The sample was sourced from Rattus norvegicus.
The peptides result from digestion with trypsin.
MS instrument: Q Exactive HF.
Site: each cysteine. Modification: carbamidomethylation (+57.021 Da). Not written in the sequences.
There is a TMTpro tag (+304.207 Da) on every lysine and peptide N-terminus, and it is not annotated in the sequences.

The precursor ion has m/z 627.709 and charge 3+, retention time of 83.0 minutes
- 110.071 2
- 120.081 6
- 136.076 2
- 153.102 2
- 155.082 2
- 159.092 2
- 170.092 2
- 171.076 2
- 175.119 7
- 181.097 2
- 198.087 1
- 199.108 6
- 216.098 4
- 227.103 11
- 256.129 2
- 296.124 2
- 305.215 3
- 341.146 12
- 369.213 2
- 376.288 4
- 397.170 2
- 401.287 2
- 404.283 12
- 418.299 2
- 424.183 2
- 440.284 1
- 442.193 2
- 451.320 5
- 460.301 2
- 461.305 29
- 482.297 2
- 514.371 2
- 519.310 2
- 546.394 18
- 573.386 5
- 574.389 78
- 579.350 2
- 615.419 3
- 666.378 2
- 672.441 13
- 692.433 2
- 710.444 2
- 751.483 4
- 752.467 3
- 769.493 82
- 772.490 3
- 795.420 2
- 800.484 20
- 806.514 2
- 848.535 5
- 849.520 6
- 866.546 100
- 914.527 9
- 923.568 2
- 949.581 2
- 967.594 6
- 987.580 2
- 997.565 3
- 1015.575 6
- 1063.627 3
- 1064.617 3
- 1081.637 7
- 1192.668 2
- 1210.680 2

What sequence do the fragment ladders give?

Precursor neutral mass is 1880.105 Da (m/z 627.709, charge state 3+).

y ions, from the C-terminus, starting at water plus a proton (19.018):
y1 175.119: +156.101 = R
y3 401.287: +226.168 = maybe L/I + L/I
y4 514.371: +113.084 = L/I
y5 615.419: +101.048 = T
y6 672.441: +57.022 = G
y7 769.493: +97.052 = P
y8 866.546: +97.053 = P
y9 967.594: +101.048 = T
y10 1081.637: +114.043 = N
y11 1210.680: +129.043 = E
Remaining mass between the last y ion and MH+: 670.43 = a gap (residues unknown)

b ladder from the N-terminus, baseline proton = 1.007:
b1 404.283: +403.276 = V with the terminal +304.21
b2 461.305: +57.022 = G
b3 574.389: +113.084 = L/I
b5 800.484: +226.095 = a gap consistent with E + P
b6 914.527: +114.043 = N
b7 1015.575: +101.048 = T

Across the two ladders, b 574.389 to the complement of y 1210.680: 97.05 = P

The steps fix VGLPENTPPGTL[226.168 Da]R, where a mass stands for residues that they leave open. Leu and Ile weigh the same, so both are written L.

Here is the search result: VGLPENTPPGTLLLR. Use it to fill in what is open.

LL accounts for the 226.168 gap (calc. 226.168).
Total: 1880.106 Da calculated, 1880.105 Da from the precursor.

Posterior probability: 99%
Annotated peaks:
155.082,internal PG
175.119,y1
181.097,internal TP-H2O
198.087,internal NT-H2O
199.108,internal TP
216.098,internal NT
227.103,internal PE
256.129,internal PGT
305.215,cleaved tag
341.146,internal PEN
369.213,internal PGTL
376.288,a1
401.287,y3
404.283,b1
442.193,internal PENT
461.305,b2
482.297,internal PGTLL
514.371,y4
546.394,a3
574.389,b3
579.350,internal PPGTLL
615.419,y5
672.441,y6
751.483,y7-H2O
752.467,y7-NH3
769.493,y7
772.490,a5
800.484,b5
848.535,y8-H2O
849.520,y8-NH3
866.546,y8
914.527,b6
949.581,y9-H2O
967.594,y9
987.580,a7
997.565,b7-H2O
1015.575,b7
1063.627,y10-H2O
1064.617,y10-NH3
1081.637,y10
1210.680,y11